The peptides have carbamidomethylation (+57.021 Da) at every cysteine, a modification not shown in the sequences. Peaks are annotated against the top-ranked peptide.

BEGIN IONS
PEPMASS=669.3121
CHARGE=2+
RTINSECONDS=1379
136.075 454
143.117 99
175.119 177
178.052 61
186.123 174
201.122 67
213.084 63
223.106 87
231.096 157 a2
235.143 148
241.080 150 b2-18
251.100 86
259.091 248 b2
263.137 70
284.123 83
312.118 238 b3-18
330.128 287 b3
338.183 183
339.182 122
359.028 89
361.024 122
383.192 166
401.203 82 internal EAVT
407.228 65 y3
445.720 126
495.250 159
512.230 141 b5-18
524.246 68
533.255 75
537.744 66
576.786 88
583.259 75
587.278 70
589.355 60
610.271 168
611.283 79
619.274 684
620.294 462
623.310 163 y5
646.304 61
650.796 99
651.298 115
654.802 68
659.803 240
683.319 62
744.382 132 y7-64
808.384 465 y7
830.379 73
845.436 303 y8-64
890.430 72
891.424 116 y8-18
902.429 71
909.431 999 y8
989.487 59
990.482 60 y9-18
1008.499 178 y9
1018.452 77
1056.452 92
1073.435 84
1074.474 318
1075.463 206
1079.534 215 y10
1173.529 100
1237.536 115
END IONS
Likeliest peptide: EEAVTGQSEM[Oxidation]LK
How sure: 99%
Mods: oxidation on M10
Elemental formula: C54H92N14O23S
Calculated mass: 1336.6180 Da
Precursor mass error: -6.3 ppm
Share of listed intensity explained: 39%
Cleavages seen: 6 of 11
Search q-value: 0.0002
Neutral mass: 1336.610 Da
Residues the ladder does not order: G6-Q7, S8-E9, M10-K12

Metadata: The protein sample was treated with trypsin for digestion. Mass spectrometer: LTQ Orbitrap Elite. Fragmentation method: HCD.